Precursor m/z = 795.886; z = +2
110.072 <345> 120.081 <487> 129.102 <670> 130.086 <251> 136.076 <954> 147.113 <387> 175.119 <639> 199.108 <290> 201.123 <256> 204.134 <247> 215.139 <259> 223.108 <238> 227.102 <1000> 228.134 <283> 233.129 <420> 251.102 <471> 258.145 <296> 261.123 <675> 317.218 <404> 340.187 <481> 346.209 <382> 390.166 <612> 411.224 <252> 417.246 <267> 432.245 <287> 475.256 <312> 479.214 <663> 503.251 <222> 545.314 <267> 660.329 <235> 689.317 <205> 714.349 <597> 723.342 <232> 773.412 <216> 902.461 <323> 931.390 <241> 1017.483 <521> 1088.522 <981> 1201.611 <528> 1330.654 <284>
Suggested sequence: YPELADELDQAAQK
Reliability: confident, 99%
PTMs: none | Monoisotopic mass: 1589.7573 Da | Share of listed intensity explained: 70% | Backbone bonds with an ion: 12 of 13 | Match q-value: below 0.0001 | Protein: Uncharacterized protein (MXAN_4674, Q1D3D3) | Organism: Myxococcus xanthus | Neutral mass: 1589.757 Da | Residues the ladder does not order: A12-Q13
Peak labels:
int PE	227.102
y10	1088.522
Imm-Y	136.076
b2	261.123
y1-H2O	129.102
b3	390.166
y13^2	714.349
y11	1201.611
y9	1017.483
int PEL	340.187
a2	233.129
y1	147.113
y3	346.209
y8	902.461
a4	475.256
y2-NH3	258.145
int PE-CO	199.108
y12	1330.654
y4	417.246
y5	545.314
int PELA	411.224
y1-NH3	130.086
y6	660.329
b4	503.251
y7	773.412
b6	689.317

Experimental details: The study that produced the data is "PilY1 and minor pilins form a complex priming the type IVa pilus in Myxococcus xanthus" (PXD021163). This one is from Myxococcus xanthus DK 1622. Conditions of this sample: strain: DK1622 derivative. The protein sample was treated with trypsin for digestion. Acquisition instrument: Q Exactive.